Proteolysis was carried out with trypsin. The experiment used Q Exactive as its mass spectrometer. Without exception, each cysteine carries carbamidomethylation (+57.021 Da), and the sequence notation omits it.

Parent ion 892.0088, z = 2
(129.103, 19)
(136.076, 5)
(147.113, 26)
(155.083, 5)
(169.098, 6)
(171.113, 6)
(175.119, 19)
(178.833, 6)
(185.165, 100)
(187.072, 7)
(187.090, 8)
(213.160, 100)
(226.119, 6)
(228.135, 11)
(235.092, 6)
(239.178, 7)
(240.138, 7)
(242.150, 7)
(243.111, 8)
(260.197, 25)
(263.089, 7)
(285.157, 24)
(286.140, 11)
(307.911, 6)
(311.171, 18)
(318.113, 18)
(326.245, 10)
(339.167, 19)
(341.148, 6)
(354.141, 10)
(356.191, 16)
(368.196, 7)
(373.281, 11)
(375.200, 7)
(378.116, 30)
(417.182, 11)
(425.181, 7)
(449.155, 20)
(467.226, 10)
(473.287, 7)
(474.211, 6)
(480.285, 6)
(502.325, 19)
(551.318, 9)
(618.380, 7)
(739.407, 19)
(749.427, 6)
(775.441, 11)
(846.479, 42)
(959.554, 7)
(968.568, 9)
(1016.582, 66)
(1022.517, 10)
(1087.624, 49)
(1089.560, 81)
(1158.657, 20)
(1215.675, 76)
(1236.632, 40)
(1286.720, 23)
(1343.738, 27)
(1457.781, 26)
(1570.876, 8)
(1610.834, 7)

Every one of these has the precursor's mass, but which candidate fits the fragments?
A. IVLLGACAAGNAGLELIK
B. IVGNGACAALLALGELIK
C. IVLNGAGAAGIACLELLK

Answer: C
Matched b and y ions: 8 for A, 6 for B and 17 for C.

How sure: confident
Annotated peaks: y(1) at 147.113, y(2) at 260.197, y(3) at 373.281, y(4) at 502.325, y(6) at 775.441, y(7) at 846.479, y(8) at 959.554, y(9) at 1016.582, y(10) at 1087.624, y(11) at 1158.657, y(12) at 1215.675, y(13) at 1286.720, y(14) at 1343.738, y(15) at 1457.781, y(16) at 1570.876, b(2) at 213.160, b(3) at 326.245, y(1)-H2O at 129.103, b(5)-NH3 at 480.285, b(6)-NH3 at 551.318, b(9)-H2O at 749.427, a(2) at 185.165, int. GI at 171.113, int. LN at 228.135, int. AGI at 242.150, int. NGA at 243.111, int. LNG at 285.157, int. LNGA at 356.191
Probably mixed in: MMDAVFPQDMLSASLK, 2+, precursor 892.42. Ions: b(2) at 263.089, b(3) at 378.116, b(4) at 449.155, y(6) at 618.380, y(10) at 1089.560, y(11) at 1236.632